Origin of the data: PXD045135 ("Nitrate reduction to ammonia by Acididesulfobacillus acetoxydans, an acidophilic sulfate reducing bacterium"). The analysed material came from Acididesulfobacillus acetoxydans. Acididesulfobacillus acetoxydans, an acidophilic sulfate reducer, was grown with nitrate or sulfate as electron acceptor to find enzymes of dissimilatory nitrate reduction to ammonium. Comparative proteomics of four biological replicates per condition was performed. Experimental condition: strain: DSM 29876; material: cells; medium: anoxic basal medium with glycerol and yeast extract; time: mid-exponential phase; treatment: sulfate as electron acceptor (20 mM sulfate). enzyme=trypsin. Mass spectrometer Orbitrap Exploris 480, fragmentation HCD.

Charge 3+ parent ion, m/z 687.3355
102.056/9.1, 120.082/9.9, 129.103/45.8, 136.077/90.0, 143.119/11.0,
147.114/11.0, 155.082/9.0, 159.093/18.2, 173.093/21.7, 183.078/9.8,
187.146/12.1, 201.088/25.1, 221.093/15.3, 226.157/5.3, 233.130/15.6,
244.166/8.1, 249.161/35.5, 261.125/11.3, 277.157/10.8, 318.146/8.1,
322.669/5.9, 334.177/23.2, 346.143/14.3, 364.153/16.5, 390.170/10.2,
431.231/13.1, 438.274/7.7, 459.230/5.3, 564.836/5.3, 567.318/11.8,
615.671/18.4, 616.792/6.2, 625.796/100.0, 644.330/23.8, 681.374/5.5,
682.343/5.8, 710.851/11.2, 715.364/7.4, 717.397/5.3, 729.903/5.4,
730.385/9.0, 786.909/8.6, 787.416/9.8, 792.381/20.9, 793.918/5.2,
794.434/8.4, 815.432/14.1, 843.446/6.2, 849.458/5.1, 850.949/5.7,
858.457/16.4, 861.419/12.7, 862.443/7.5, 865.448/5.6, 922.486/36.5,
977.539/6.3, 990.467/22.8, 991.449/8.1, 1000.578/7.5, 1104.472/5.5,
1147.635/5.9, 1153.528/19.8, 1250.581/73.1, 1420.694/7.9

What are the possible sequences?
EAYIYGLPYEMYEKYK (confidence 99%)

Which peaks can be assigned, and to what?
a1+ at 102.056; y1-H2O+ at 129.103; immonium Y at 136.077; y1+ at 147.114; a2+ at 173.093; b2-H2O+ at 183.078; b2+ at 201.088; int. YG at 221.093; int. PY-CO at 233.130; int. YI-CO at 249.161; int. PY at 261.125; int. YI at 277.157; int. IYG at 334.177; b3-H2O+ at 346.143; b3+ at 364.153; int. PYE at 390.170; int. YGLP at 431.231; y3+ at 438.274; b4-H2O+ at 459.230; y4+ at 567.318; y9-H2O++ at 616.792; y9++ at 625.796; y10++ at 682.343; y11++ at 710.851; y5+ at 730.385; y12++ at 792.381; y6+ at 861.419; y7+ at 990.467; y8+ at 1153.528; y9+ at 1250.581; y11+ at 1420.694